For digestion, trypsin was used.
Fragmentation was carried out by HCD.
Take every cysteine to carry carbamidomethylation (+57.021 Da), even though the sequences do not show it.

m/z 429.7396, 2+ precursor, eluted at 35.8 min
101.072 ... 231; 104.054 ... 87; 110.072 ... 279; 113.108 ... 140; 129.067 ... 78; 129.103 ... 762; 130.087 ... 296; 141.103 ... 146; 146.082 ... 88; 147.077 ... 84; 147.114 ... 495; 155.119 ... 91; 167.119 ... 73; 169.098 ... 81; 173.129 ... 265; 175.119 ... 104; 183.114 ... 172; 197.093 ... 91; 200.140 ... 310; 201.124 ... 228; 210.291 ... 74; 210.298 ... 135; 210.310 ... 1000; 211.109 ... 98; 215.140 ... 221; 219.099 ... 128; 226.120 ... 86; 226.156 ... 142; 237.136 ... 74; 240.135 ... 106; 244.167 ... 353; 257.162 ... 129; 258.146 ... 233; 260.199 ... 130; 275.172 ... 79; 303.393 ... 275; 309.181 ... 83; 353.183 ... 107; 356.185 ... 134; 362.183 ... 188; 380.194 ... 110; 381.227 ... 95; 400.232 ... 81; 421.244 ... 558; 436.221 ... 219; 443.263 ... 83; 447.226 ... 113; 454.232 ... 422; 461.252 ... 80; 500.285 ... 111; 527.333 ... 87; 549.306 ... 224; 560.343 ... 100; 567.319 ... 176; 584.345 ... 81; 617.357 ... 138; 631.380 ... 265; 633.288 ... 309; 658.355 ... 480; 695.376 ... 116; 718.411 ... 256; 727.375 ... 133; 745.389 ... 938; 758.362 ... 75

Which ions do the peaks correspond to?
745.389 = y8, 129.103 = y1-H2O, 147.114 = y1, 658.355 = y7, 200.140 = y2-H2O, 130.087 = y1-NH3, 173.129 = a2, 258.146 = b3, 101.072 = imm. Q, 201.124 = b2, 183.114 = b2-H2O, 727.375 = y8-H2O, 500.285 = y5, 240.135 = b3-H2O, 443.263 = y4

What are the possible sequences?
ISGTGPQAK
Probability: 0.99

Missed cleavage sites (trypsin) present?
No.

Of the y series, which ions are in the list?
y1, y4, y5, y7 and y8.

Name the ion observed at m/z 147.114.
m/z 147.114 is assigned as y1, that is, the last residue (K), charge 1+.